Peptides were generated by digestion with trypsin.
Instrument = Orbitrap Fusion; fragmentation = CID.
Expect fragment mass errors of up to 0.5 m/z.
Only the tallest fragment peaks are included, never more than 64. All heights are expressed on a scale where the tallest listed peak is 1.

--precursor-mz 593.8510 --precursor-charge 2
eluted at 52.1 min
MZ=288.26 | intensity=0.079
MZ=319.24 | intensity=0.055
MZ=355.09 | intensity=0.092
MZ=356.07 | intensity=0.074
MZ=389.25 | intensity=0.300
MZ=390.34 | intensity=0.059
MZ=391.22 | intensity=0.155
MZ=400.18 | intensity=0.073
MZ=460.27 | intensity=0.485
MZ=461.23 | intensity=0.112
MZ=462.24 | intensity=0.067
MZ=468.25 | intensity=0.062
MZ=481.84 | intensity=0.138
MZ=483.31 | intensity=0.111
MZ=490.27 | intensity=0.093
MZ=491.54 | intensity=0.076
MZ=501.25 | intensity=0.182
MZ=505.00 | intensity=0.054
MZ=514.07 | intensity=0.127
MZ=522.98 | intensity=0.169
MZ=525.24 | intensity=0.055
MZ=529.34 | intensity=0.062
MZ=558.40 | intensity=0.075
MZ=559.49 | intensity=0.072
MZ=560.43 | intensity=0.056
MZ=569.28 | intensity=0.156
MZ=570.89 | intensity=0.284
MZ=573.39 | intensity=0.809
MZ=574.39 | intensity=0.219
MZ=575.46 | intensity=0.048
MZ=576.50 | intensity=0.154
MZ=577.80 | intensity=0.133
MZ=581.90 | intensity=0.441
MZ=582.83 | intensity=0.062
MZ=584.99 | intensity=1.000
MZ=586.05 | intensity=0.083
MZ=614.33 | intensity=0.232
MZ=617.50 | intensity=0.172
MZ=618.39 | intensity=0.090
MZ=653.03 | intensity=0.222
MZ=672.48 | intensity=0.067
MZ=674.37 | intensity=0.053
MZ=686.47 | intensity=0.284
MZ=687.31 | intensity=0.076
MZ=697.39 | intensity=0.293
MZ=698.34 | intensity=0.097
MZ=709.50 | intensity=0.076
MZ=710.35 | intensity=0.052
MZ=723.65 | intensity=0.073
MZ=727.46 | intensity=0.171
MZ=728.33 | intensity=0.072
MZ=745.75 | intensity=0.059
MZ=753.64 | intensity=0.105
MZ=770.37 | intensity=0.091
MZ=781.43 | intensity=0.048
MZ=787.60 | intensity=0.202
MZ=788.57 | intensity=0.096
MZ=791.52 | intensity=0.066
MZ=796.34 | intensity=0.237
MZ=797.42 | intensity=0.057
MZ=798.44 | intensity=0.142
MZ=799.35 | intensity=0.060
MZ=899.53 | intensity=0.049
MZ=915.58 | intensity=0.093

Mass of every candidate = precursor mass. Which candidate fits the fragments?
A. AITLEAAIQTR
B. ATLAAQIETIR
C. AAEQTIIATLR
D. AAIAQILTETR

AAEQTIIATLR, labeled C.

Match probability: 99%
Interpreted peaks: 288.26 y2 | 389.25 y3 | 460.27 y4 | 573.39 y5 | 686.47 y6 | 787.60 y7 | 915.58 y8 | 522.98 y9^2 | 558.40 y10^2 | 400.18 b4 | 501.25 b5 | 614.33 b6 | 727.46 b7 | 798.44 b8 | 899.53 b9 | 483.31 b5-H2O | 709.50 b7-H2O | 781.43 b8-NH3 | 584.99 precursor-H2O^2 | 390.34 y3 isotope | 461.23 y4 isotope | 574.39 y5 isotope | 687.31 y6 isotope | 728.33 b7 isotope | 788.57 y7 isotope | 799.35 b8 isotope